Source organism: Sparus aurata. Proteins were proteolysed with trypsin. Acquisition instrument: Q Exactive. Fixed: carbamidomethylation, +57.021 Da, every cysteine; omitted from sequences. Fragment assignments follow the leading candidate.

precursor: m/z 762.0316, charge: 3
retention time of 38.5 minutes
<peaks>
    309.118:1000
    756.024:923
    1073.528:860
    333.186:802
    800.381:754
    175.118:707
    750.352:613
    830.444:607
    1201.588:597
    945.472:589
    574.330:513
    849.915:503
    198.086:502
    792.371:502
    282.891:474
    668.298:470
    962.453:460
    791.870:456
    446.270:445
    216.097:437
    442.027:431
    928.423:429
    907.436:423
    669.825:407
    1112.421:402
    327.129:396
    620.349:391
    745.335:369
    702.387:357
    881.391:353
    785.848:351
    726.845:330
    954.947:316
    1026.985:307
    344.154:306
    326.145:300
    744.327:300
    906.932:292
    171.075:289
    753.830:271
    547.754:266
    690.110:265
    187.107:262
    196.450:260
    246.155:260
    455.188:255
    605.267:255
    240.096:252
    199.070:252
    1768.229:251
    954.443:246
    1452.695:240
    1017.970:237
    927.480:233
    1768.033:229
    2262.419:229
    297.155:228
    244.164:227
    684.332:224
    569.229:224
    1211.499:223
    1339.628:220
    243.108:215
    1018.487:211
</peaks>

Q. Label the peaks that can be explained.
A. [(175.12, "y1"), (198.09, "b2-H2O"), (199.07, "b2-NH3"), (216.10, "b2"), (243.11, "int QN"), (326.15, "b3-H2O"), (327.13, "b3-NH3"), (333.19, "y3"), (344.15, "b3"), (446.27, "y4"), (455.19, "b4-NH3"), (569.23, "b5-NH3"), (574.33, "y5"), (668.30, "b6-NH3"), (669.83, "y11^2+"), (702.39, "y6"), (726.85, "y12^2+"), (756.02, "parent-H2O^3+"), (791.87, "y13-NH3^2+"), (792.37, "y13-NH3^2+ 13C"), (800.38, "y13^2+"), (830.44, "y7"), (849.92, "y14^2+"), (906.93, "y15^2+"), (907.44, "y15^2+ 13C"), (928.42, "b8-H2O"), (945.47, "y8"), (962.45, "y16-NH3^2+"), (1073.53, "y9"), (1201.59, "y10"), (1452.70, "y12")]

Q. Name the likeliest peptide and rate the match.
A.
* QSQQNVFNHQQDQQQIGTR - secure

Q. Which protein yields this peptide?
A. Uncharacterized LOC115578787 (LOC115578787, A0A671VS94), residues 1495 to 1513.